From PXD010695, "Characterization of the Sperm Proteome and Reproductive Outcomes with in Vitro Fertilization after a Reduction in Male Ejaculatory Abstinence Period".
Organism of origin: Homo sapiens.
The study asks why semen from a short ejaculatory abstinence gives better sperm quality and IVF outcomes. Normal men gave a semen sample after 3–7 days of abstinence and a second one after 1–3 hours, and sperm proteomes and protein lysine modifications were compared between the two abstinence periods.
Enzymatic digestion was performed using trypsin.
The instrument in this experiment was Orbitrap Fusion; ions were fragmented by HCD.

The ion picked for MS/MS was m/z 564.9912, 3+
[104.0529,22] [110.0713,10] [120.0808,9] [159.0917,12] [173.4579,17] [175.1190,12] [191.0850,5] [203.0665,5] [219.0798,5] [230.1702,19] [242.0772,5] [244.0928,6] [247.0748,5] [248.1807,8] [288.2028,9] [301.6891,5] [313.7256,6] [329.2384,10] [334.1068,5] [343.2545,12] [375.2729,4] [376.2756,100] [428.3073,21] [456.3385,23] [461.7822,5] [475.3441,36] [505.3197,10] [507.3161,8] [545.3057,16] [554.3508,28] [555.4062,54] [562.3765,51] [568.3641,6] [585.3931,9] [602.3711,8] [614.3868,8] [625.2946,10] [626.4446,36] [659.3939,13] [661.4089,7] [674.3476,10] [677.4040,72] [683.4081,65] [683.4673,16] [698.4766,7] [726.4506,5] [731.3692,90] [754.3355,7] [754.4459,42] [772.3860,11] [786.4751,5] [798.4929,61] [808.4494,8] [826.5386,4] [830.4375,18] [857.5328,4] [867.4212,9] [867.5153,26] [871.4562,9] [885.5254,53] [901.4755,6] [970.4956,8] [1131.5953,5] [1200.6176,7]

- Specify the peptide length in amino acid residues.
  Peptide length = 12 residues.

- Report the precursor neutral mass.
  M = (m/z − 1.00728) × 3 = 1691.952 Da.

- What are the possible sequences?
  (tmt)-ILVAGDSMDSVK(tmt) [confident, 99%]

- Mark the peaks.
  y1: 376.2756
y2: 475.3441
y3: 562.3765
y4: 677.4040
y5: 808.4494
b1: 343.2545
b2: 456.3385
b3: 555.4062
b4: 626.4446
b5: 683.4673
b6: 798.4929
b7: 885.5254
b9: 1131.5953
y4-18: 659.3939
b7-18: 867.5153
b10-18: 1200.6176
a7: 857.5328
internal SM-28: 191.0850
internal DS: 203.0665
internal SM: 219.0798
internal AGD: 244.0928
internal MD: 247.0748
internal DSM: 334.1068
imm(M): 104.0529
intact tag: 230.1702